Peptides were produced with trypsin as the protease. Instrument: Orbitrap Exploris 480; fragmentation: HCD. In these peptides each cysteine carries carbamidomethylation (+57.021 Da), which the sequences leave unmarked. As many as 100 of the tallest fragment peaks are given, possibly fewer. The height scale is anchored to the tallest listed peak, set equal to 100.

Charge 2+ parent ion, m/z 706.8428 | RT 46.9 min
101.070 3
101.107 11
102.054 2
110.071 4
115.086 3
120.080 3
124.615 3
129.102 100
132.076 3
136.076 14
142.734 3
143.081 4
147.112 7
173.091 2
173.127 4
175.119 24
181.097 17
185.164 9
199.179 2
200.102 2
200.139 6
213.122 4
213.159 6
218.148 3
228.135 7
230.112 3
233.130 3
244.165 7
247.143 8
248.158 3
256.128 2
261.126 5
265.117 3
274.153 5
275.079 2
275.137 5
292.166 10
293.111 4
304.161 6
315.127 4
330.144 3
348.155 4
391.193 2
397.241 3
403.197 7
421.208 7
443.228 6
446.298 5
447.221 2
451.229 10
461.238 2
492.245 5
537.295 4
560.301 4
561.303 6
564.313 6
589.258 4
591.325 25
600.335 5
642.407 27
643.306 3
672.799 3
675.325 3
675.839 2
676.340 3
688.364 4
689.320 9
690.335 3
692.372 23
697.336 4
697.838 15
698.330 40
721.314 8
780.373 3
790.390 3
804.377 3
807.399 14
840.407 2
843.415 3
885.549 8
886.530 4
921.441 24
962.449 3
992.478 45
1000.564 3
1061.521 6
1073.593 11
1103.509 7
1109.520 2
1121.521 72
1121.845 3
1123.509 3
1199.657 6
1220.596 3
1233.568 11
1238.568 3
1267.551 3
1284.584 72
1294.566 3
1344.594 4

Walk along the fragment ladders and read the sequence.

Precursor (2+) at m/z 706.8428: neutral mass 1411.671 Da.

Start at 19.018 (water plus a proton) and follow the y series from the C-terminus:
y1 175.119: +156.101 = R
y2 304.161: +129.042 = E
y3 451.229: +147.068 = F
y4 564.313: +113.084 = L/I
y5 692.372: +128.059 = Q
y6 807.399: +115.027 = D
y7 921.441: +114.042 = N
y8 992.478: +71.037 = A
y9 1121.521: +129.043 = E
y10 1284.584: +163.063 = Y
Taking the last y ion from MH+ leaves 128.09 = K

Beginning at a proton (1.007), read the b ions from the N-terminus:
b2 292.166: +291.159 = a gap that could be K + Y
b3 421.208: +129.042 = E
b4 492.245: +71.037 = A
b6 721.314: +229.069 = a gap that could be D + N
b8 962.449: +241.135 = a gap that could be L/I + Q
b9 1109.520: +147.071 = F
b10 1238.568: +129.048 = E
Last b ion to whole peptide (MH+, less water): 156.10 = R

Matched peptide: KYEANDQLFER. Calculated mass: 1411.673 Da. Note that the steps do not separate L from I.

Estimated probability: 99%
What each peak is:
101.070 imm. Q
101.107 a1
102.054 imm. E
120.080 imm. F
136.076 imm. Y
175.119 y1
265.117 internal YE-CO
274.153 b2-H2O
275.137 b2-NH3
292.166 b2
293.111 internal YE
304.161 y2
315.127 internal EAN
403.197 b3-H2O
421.208 b3
451.229 y3
492.245 b4
564.313 y4
589.258 b5-NH3
692.372 y5
697.838 parent-H2O^2
698.330 parent-NH3^2
721.314 b6
807.399 y6
921.441 y7
962.449 b8
992.478 y8
1103.509 y9-H2O
1109.520 b9
1121.521 y9
1238.568 b10
1267.551 y10-NH3
1284.584 y10